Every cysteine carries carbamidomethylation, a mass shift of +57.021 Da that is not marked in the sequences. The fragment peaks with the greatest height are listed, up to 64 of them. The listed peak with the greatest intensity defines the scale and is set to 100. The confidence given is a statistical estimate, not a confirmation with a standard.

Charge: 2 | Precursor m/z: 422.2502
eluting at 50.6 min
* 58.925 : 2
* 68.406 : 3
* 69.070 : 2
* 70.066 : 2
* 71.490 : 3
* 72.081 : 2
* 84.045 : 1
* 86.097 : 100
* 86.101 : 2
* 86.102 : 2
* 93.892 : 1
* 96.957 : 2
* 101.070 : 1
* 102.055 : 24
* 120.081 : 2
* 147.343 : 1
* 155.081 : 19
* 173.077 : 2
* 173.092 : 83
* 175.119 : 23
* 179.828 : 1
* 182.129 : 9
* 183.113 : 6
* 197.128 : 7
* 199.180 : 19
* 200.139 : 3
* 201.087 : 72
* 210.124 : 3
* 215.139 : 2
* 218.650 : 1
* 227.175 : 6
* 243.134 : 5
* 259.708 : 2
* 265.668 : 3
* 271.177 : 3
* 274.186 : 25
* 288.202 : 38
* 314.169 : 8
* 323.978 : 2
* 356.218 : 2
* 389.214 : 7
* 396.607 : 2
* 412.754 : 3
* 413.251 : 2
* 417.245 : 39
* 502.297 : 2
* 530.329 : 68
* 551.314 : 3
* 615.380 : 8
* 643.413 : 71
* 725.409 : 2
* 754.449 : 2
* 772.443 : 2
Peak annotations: 86.097: imm. L/I, 173.092: a2, 201.087: b2, 643.413: y5, 530.329: y4, 417.245: y3, 288.202: y2, 102.055: imm. E, 175.119: y1, 199.180: internal II-CO, 314.169: b3, 227.175: internal II, 243.134: internal EI, 271.177: y2-NH3, 265.668: y4(2+), 754.449: y6-H2O, 215.139: internal EI-CO, 356.218: internal EII, 84.045: imm. E-H2O
Best candidate: AEIIELR
Est. probability: 95%
Could also be: none close
Molecular formula: C37H66N10O12
Monoisotopic mass: 842.4862 Da
Precursor error: -0.4 ppm
Measured neutral mass: 842.486 Da
Cleavage: one end was not made by the enzyme

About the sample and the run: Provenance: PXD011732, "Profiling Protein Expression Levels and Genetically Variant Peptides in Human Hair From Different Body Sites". The sample derives from Homo sapiens. The digest was prepared with trypsin. Recorded with HCD fragmentation (instrument: Q Exactive).